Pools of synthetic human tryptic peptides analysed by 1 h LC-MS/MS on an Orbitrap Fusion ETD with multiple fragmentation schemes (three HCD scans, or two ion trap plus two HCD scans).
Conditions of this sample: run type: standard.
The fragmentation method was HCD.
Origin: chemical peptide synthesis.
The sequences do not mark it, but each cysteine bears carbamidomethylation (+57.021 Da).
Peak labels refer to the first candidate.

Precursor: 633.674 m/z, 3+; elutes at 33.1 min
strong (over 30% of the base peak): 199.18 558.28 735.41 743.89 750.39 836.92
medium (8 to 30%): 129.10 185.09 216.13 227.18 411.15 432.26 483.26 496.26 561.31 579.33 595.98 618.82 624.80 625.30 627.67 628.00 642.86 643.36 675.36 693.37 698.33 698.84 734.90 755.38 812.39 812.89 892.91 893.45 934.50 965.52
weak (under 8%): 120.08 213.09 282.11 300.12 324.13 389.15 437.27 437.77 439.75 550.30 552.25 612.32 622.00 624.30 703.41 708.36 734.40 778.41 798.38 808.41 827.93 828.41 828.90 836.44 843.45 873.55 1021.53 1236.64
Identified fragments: y4 432.26, y5 +F 579.33, y6 +N 693.37, y7 +G 750.39, y8++ +K 439.75, y9 +S 965.52, y9++ 483.26, y11++ +GV 561.31, y12 +D 1236.64, y12++ 618.82, y13++ +I 675.36, y14++ +H 743.89, y15++ +E 808.41, y16++ +G 836.92, y16+++ 558.28, y17+++ +I 595.98, b2 +LI 227.18, b5 +GEH 550.30, b7 +ID 778.41, b9 +GV 934.50, b10 +S 1021.53, y16-H2O++ 827.93, y16-NH3++ 828.41, a2 199.18, parent-H2O+++ 627.67, parent-NH3+++ 628.00, internal-SK 216.13, internal-GEH 324.13, Imm-F 120.08
Sequence: LIGEHIDGVSKGNFSIGR, firm, 99%
PTMs: none
Calculated monoisotopic mass: 1898.0010 Da
Matched intensity: 58%
Neutral mass: 1898.000 Da
Residues the ladder does not order: G8-V9, S15-R18